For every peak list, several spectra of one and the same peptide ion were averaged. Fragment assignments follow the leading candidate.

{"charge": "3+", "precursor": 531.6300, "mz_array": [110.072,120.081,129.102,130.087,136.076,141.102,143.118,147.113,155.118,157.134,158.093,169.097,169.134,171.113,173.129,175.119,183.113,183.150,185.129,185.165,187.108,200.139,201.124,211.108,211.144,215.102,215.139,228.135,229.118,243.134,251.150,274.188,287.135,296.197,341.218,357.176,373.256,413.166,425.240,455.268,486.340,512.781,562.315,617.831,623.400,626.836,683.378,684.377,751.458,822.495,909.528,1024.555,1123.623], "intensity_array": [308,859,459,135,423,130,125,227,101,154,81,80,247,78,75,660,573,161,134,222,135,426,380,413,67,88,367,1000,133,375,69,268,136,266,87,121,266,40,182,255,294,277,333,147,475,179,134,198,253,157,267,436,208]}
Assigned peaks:
175.119	y1
274.188	y2
373.256	y3
486.340	y4
623.400	y5
751.458	y6
822.495	y7
909.528	y8
455.268	y8²⁺
1024.555	y9
512.781	y9²⁺
1123.623	y10
562.315	y10²⁺
626.836	y11²⁺
683.378	y12²⁺
228.135	b2
341.218	b3
158.093	y1-NH3
617.831	y11-H2O²⁺
211.108	b2-NH3
200.139	a2
187.108	VD-CO internal
201.124	EV-CO internal
215.102	VD internal
215.139	LE-CO internal
229.118	EV internal
243.134	LE internal
251.150	HL internal
287.135	SAQ internal
357.176	NLE internal
110.072	H immonium
Top hit: LNLEVDSAQHLVVR
Certainty: firm
Modified residues: none
Calculated monoisotopic mass: 1591.8682 Da
Organism: Escherichia coli

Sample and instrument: This one is from Escherichia coli. Fragmentation: HCD.